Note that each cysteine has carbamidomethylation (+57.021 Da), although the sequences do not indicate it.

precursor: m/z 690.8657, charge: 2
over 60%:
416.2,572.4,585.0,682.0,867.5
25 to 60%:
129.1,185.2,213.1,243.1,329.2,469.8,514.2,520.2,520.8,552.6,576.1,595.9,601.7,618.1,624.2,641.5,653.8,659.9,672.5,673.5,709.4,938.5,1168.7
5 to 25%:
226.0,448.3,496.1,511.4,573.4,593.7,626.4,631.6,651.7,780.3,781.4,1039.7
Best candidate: VLETASAHGVSPGR [99%]
Calculated monoisotopic mass: 1379.7157 Da; Precursor error: +0.8 ppm; Share of listed intensity explained: 62%; Bond coverage: 10 of 13; Order taken from the database: G9-V10, P12-R14
What each peak is:
- 185.2: a2
- 213.1: b2
- 329.2: y3
- 416.2: y4
- 469.8: y10++
- 511.4: y11-H2O++
- 514.2: b5
- 520.2: y11++
- 572.4: y6
- 585.0: y12++
- 641.5: y13++
- 672.5: b7
- 682.0: parent-H2O++
- 709.4: y7
- 780.3: y8
- 781.4: a8
- 867.5: y9
- 938.5: y10
- 1039.7: y11
- 1168.7: y12

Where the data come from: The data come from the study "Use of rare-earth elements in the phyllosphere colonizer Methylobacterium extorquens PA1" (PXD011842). Sampled organism(s): Methylorubrum extorquens PA1. Conditions of this sample: strain: PA1; material: bacterial cells. Digestion of the proteins employed trypsin. Mass spectrometer Orbitrap Fusion, fragmentation HCD. Fragments were measured at unit resolution, so match them within 0.5 m/z.